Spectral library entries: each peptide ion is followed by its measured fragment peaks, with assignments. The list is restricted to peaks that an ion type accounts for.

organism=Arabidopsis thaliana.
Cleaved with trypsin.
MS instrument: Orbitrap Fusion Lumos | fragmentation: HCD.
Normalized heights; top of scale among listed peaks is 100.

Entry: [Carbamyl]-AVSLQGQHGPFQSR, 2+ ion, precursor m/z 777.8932
<peaks>
173.129 / 12 "internal SL-CO"
175.119 / 21 "y1"
201.124 / 13 "internal SL"
214.119 / 42 "b2"
262.152 / 17 "y2"
283.141 / 71 "b3-H2O"
301.151 / 38 "b3"
314.147 / 7 "internal QGQ"
329.183 / 11 "internal SLQ"
390.211 / 12 "y3"
396.225 / 31 "b4-H2O"
414.236 / 9 "b4"
414.710 / 12 "y7(2+)"
507.251 / 9 "y9(2+)"
562.275 / 11 "y10-H2O(2+)"
562.770 / 22 "y10-NH3(2+)"
571.280 / 8 "y10(2+)"
627.823 / 14 "y11(2+)"
634.332 / 40 "y5"
662.828 / 10 "y12-NH3(2+)"
671.339 / 33 "y12(2+)"
674.328 / 8 "y6-NH3"
691.355 / 100 "y6"
720.873 / 15 "y13(2+)"
769.384 / 19 "parent-NH3(2+)"
811.389 / 7 "y7-NH3"
828.415 / 67 "y7"
864.430 / 7 "b8"
921.453 / 7 "b9"
956.472 / 16 "y8"
996.468 / 10 "y9-NH3"
1013.494 / 91 "y9"
1124.527 / 19 "y10-NH3"
1141.552 / 53 "y10"
1254.634 / 17 "y11"
1341.666 / 25 "y12"
</peaks>
Chance of being right: 0.85

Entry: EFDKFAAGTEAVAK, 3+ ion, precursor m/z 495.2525
<peaks>
129.102 / 75 "y1-H2O"
130.086 / 23 "y1-NH3"
147.113 / 57 "y1"
159.076 / 16 "internal GT"
201.123 / 27 "y2-NH3"
218.150 / 57 "y2"
244.130 / 23 "internal DK"
249.124 / 30 "a2"
317.219 / 29 "y3"
329.182 / 31 "y7-H2O(2+)"
359.156 / 22 "internal AGTE"
364.701 / 23 "y8-H2O(2+)"
388.256 / 54 "y4"
502.229 / 28 "b4-H2O"
517.298 / 61 "y5"
618.344 / 35 "y6"
649.299 / 100 "b5-H2O"
657.357 / 39 "y7-H2O"
675.366 / 90 "y7"
720.336 / 85 "b6-H2O"
728.394 / 33 "y8-H2O"
746.409 / 47 "y8"
791.374 / 16 "b7-H2O"
817.439 / 16 "y9"
</peaks>
Chance of being right: 0.99

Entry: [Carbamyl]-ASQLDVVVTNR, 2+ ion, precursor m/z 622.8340
<peaks>
115.051 / 23 "b1"
175.120 / 15 "y1"
184.073 / 7 "b2-H2O"
202.083 / 12 "b2"
216.099 / 38 "internal SQ"
289.163 / 7 "y2"
312.131 / 21 "b3-H2O"
330.142 / 33 "b3"
357.177 / 9 "internal QLD"
390.211 / 31 "y3"
443.225 / 16 "b4"
444.211 / 17 "internal SQLD"
489.279 / 45 "y4"
513.291 / 10 "y9-H2O(2+)"
558.255 / 18 "b5"
571.318 / 6 "y5-NH3"
588.349 / 64 "y5"
613.829 / 23 "parent-H2O(2+)"
687.417 / 37 "y6"
802.444 / 100 "y7"
915.527 / 62 "y8"
1130.616 / 8 "y10"
</peaks>
Chance of being right: 0.90